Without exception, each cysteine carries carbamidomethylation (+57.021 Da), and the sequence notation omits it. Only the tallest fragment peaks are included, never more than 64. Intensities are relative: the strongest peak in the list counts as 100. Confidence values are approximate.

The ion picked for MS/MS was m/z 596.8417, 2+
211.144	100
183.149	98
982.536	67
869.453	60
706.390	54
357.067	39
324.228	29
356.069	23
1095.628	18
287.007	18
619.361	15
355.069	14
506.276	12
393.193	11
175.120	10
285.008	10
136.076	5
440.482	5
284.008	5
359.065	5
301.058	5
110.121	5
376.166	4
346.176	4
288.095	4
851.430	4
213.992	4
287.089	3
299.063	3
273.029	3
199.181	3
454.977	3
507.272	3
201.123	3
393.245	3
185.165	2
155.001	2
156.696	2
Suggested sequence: PLLYSLIMSR
Match probability: 99%
Modifications: none
Elemental formula: C55H93N13O14S
Precursor mass error: +0.2 ppm
Bond coverage: 8 of 9
From protein: Olfactory receptor 5F1 (OR5F1, O95221)
Protein positions: 129-138
Taxon: Homo sapiens
Order not fixed by the main ion series: M8-S9
Peak labels:
175.120 y1 +R
393.193 y3 +MS
506.276 y4 +I
619.361 y5 +L
706.390 y6 +S
869.453 y7 +Y
982.536 y8 +L
1095.628 y9 +L
211.144 b2 +PL
324.228 b3 +L
376.166 y3-NH3
851.430 y7-H2O
183.149 a2
201.123 int SL
136.076 immonium Y

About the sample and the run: This sample is of Homo sapiens origin. Proteins were proteolysed with trypsin. The experiment used HCD for fragmentation.